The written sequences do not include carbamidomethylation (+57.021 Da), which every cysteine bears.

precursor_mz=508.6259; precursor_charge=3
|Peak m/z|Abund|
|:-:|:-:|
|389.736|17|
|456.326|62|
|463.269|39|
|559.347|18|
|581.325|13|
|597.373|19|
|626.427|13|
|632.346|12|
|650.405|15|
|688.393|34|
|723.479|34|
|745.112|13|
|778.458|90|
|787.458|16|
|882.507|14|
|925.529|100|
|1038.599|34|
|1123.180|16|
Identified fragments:
m/z 456.326: y4
m/z 650.405: y6
m/z 778.458: y8
m/z 389.736: y8++
m/z 925.529: y9
m/z 463.269: y9++
m/z 1038.599: y10
m/z 632.346: y12-NH3++
m/z 581.325: b6-H2O
Best match: ATAELLFGAGHPVIK
Probability: 0.90
Modified residues: none | Chemical formula: C71H114N18O19 | Precursor mass error: +3.3 ppm | Bond coverage: 5 of 14 | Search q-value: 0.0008 | Measured neutral mass: 1522.856 Da | Order taken from the database: A1-L5, G8-A9, G10-H11, P12-K15

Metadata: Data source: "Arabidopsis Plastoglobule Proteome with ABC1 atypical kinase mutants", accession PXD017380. In terms of species, the sample is from Arabidopsis thaliana. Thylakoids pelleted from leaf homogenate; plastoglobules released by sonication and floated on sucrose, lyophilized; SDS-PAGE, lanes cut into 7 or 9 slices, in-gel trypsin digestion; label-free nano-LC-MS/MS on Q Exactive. Recorded for this sample: strain: Col-0; time: 2.5 weeks growth; medium: soil, 16 hour photoperiod. Enzyme: trypsin. The spectra were recorded on Q Exactive.